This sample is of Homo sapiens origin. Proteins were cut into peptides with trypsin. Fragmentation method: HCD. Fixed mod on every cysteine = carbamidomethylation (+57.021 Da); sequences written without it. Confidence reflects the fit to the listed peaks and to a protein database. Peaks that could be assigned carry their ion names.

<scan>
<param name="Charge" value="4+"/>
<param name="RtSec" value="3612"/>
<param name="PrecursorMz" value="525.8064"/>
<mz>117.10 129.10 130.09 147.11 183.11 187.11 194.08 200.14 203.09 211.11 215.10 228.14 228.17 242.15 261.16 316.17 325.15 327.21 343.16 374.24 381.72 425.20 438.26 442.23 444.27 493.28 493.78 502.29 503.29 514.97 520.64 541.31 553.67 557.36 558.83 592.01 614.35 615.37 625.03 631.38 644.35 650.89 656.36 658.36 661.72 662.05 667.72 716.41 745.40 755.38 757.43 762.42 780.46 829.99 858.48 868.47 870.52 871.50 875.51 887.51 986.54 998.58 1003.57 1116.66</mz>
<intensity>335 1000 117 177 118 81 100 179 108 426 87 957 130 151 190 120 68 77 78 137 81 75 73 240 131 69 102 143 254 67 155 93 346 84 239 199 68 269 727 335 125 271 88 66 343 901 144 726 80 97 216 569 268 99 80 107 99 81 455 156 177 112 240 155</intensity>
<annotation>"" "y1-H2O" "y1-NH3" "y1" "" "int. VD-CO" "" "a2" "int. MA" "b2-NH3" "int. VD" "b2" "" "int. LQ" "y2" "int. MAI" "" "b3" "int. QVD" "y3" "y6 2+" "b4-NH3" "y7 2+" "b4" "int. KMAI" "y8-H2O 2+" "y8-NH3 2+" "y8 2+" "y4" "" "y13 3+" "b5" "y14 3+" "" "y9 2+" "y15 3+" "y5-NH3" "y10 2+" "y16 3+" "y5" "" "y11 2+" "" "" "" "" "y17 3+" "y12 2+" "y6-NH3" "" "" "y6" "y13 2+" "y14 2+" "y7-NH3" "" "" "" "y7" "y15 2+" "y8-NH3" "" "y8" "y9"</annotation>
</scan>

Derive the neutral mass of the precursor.
2099.196 Da, where the mass equals 4 times (m/z − 1.00728).

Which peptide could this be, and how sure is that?
VQVDVKMAILQIMKELNK
Confidence: 0.99
Also possible: none close

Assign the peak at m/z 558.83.
At m/z 558.83: y9 2+, corresponding to the last 9 residues (LQIMKELNK), charge 2+.

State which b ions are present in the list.
b2, b3, b4 and b5.

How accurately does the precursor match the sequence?
The computed m/z is 525.8034; the error is therefore +5.6 ppm.